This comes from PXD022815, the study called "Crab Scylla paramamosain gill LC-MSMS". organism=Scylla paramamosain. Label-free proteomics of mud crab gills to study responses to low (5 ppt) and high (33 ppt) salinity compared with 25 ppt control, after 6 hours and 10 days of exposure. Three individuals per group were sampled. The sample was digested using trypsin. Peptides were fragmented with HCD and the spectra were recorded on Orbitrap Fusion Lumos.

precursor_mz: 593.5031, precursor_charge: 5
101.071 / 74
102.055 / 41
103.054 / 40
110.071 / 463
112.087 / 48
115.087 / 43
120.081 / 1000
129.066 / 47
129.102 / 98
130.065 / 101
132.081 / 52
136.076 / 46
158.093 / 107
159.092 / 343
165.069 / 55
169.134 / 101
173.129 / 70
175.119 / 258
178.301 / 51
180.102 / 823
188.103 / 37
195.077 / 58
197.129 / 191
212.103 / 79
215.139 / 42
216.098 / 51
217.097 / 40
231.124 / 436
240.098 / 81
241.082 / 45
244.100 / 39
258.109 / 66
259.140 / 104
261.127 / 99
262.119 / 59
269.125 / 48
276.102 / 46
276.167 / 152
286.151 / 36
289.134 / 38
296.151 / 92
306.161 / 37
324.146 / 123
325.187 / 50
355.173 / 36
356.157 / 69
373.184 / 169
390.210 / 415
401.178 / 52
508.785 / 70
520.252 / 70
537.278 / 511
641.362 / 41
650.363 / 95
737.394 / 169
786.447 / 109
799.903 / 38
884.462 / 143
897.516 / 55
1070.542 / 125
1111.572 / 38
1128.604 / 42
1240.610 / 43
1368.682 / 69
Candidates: {"LM[Oxidation]QELNDERLLEQKHWFSLFNTR": "highly likely, 90%"}
Modifications: oxidation on M2
Elemental formula: C132H203N37O39S
Precursor mass error: +1.1 ppm
Explained intensity: 64%
Bonds covered: 9 of 22
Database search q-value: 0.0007
Residues the ladder does not order: L1-M2, Q3-H15
Peak assignments:
101.071 / 74 = imm Q
102.055 / 41 = imm E
103.054 / 40 = unknown
110.071 / 463 = imm H
112.087 / 48 = imm R-NH3
115.087 / 43 = unknown
120.081 / 1000 = imm F
129.066 / 47 = unknown
129.102 / 98 = unknown
130.065 / 101 = unknown
132.081 / 52 = unknown
136.076 / 46 = unknown
158.093 / 107 = y1-NH3
159.092 / 343 = imm W
165.069 / 55 = unknown
169.134 / 101 = unknown
173.129 / 70 = unknown
175.119 / 258 = y1
178.301 / 51 = unknown
180.102 / 823 = unknown
188.103 / 37 = internal NT-CO
195.077 / 58 = unknown
197.129 / 191 = b2-CH4SO
212.103 / 79 = unknown
215.139 / 42 = unknown
216.098 / 51 = internal NT
217.097 / 40 = unknown
231.124 / 436 = unknown
240.098 / 81 = internal QE-H2O
241.082 / 45 = unknown
244.100 / 39 = unknown
258.109 / 66 = internal QE
259.140 / 104 = y2-NH3
261.127 / 99 = b2
262.119 / 59 = internal FN
269.125 / 48 = unknown
276.102 / 46 = internal M[Oxidation]Q
276.167 / 152 = y2
286.151 / 36 = internal ER
289.134 / 38 = unknown
296.151 / 92 = internal HW-CO
306.161 / 37 = unknown
324.146 / 123 = internal HW
325.187 / 50 = b3-CH4SO
355.173 / 36 = unknown
356.157 / 69 = unknown
373.184 / 169 = y3-NH3
390.210 / 415 = y3
401.178 / 52 = internal DER
508.785 / 70 = unknown
520.252 / 70 = y4-NH3
537.278 / 511 = y4
641.362 / 41 = unknown
650.363 / 95 = y5
737.394 / 169 = y6
786.447 / 109 = unknown
799.903 / 38 = unknown
884.462 / 143 = y7
897.516 / 55 = unknown
1070.542 / 125 = y8
1111.572 / 38 = unknown
1128.604 / 42 = unknown
1240.610 / 43 = b10-H2O
1368.682 / 69 = unknown